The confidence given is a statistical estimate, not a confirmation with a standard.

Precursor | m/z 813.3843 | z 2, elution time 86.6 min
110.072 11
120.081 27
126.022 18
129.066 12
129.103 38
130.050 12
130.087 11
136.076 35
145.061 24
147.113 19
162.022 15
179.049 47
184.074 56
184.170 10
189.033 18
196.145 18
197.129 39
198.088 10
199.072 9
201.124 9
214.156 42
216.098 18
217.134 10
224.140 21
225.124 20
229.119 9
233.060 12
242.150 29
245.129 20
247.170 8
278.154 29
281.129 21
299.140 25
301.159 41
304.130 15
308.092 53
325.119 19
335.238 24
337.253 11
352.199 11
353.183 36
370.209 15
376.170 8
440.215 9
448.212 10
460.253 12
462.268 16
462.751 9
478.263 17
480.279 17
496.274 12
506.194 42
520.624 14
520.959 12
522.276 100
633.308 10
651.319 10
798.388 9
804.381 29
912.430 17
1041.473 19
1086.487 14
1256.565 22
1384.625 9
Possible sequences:
1. QLQSQENFEPFMK, probability 99%
PTMs: none | Precursor error: -0.9 ppm | Explained intensity: 41% | Cleavages seen: 9 of 12 | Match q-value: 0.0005 | Source protein: Fatty acid-binding protein, liver (Fabp1, P12710) | Location: 8-20 | Species: Mus musculus
Identified fragments:
110.072 11 unknown
120.081 27 immonium F
126.022 18 unknown
129.066 12 unknown
129.103 38 y1-H2O
130.050 12 unknown
130.087 11 y1-NH3
136.076 35 unknown
145.061 24 unknown
147.113 19 y1
162.022 15 unknown
179.049 47 unknown
184.074 56 unknown
184.170 10 unknown
189.033 18 unknown
196.145 18 unknown
197.129 39 unknown
198.088 10 unknown
199.072 9 unknown
201.124 9 unknown
214.156 42 a2
216.098 18 unknown
217.134 10 unknown
224.140 21 b2-H2O
225.124 20 b2-NH3
229.119 9 unknown
233.060 12 unknown
242.150 29 b2
245.129 20 unknown
247.170 8 unknown
278.154 29 y2
281.129 21 unknown
299.140 25 unknown
301.159 41 unknown
304.130 15 unknown
308.092 53 unknown
325.119 19 unknown
335.238 24 unknown
337.253 11 unknown
352.199 11 b3-H2O
353.183 36 b3-NH3
370.209 15 b3
376.170 8 int(PFM)
440.215 9 b4-NH3
448.212 10 unknown
460.253 12 unknown
462.268 16 unknown
462.751 9 unknown
478.263 17 unknown
480.279 17 unknown
496.274 12 unknown
506.194 42 unknown
520.624 14 unknown
520.959 12 unknown
522.276 100 y4
633.308 10 y5-H2O
651.319 10 y5
798.388 9 y6
804.381 29 precursor-H2O^2
912.430 17 y7
1041.473 19 y8
1086.487 14 b9-H2O
1256.565 22 y10
1384.625 9 y11

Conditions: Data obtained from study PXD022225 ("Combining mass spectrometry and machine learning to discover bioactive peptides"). Taxon: Mus musculus. Heat-stabilized tissue extracted with 0.5% acetic acid or 6 M urea, 10 kDa MWCO filtration, C8 StageTips, no reduction/alkylation; nano-LC C18 160 min gradient on Q Exactive/QE HF, top6 HCD DDA. Experimental condition: material: liver; strain: C57BL/KS; genotype: Lepr db/+; health: lean control; time: age 15 weeks. Measurement was carried out with no protease digestion. Fragmentation = HCD.